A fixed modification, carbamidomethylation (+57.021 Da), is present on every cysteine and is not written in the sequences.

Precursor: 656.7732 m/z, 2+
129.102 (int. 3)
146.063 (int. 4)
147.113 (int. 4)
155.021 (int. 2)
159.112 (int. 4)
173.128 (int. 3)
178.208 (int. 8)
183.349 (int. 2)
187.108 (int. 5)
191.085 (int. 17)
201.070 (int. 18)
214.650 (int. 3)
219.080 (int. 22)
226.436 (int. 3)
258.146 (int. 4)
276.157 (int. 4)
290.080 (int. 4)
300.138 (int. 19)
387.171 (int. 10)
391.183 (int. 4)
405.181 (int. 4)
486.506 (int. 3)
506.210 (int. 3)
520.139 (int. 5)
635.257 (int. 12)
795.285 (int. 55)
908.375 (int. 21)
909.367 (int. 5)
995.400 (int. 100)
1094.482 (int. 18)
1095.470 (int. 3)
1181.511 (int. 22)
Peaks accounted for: {"y1+": 147.113, "y2+": 276.157, "y3+": 391.183, "y4+": 506.210, "y5+": 635.257, "y6+": 795.285, "y7+": 908.375, "y8+": 995.400, "y9+": 1094.482, "y10+": 1181.511, "b2+": 219.080, "b4+": 405.181, "y1-H2O+": 129.102, "y2-H2O+": 258.146, "b2-H2O+": 201.070, "b3-H2O+": 300.138, "b4-H2O+": 387.171, "a2+": 191.085, "internal SV-CO": 159.112, "internal SV": 187.108, "internal CE": 290.080, "internal CEDD": 520.139}
Proposed peptide: MSVSICEDDEK
Match confidence: confident
Chemical formula: C51H85N13O23S2; Precursor mass error: -0.3 ppm; Bond coverage: 10 of 10; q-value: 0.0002; Order not fixed by the main ion series: none

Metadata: The study's record names Spodoptera frugiperda and Trichoplusia ni. Recorded for this sample: strain: High Five; material: cells; extract: tryptic peptides, high pH reversed-phase prefractionated; method: MaxQuant Andromeda peak list, HCD FTMS. For digestion, trypsin was used. Charge deconvolution was applied to those fragments whose charge was readable.